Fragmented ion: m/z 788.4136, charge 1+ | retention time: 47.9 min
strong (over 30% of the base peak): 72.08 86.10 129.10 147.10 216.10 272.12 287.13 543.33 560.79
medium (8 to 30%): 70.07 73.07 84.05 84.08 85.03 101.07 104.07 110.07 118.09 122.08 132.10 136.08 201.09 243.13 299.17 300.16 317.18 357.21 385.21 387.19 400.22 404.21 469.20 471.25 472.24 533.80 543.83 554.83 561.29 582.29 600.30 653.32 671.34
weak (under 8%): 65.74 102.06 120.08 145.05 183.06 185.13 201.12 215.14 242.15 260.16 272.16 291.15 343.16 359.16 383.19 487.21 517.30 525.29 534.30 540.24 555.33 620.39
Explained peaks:
y(1) +V	118.09
y(3) +QA	317.18
y(4) +S	404.21
y(5) +L	517.30
b(2) +AE	201.09
b(3) +A	272.12
b(4) +L	385.21
b(5) +S	472.24
b(6) +Q	600.30
b(7) +A	671.34
y(3)-H2O	299.17
y(4)-NH3	387.19
b(6)-H2O	582.29
b(7)-H2O	653.32
a(4)	357.21
internal SQA	287.13
imm. V	72.08
imm. E-H2O	84.05
imm. L/I	86.10
imm. Q	101.07
imm. E	102.06
Possible peptides:
1) AEALSQAV: 0.99
Modifications: none
Theoretical neutral mass: 787.4076 Da
Bond coverage: 6 of 7
Protein: Stalled ribosome sensor GCN1 (GCN1, Q92616)
Location: 1180-1187
Species: Homo sapiens
Stretches of unproven order: A1-E2

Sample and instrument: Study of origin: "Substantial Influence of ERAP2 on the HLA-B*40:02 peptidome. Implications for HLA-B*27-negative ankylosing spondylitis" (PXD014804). The sample analysed here came from Homo sapiens. Sample conditions: strain: HMy2.C1R transfected with HLA-B*40:02; material: B lymphoblastoid cells; extract: HLA class I-bound peptides (W6/32 immunoaffinity, acid elution). The peptides under study were measured in the absence of a protease digestion step. MS2 spectra: HCD, acquired on Q Exactive.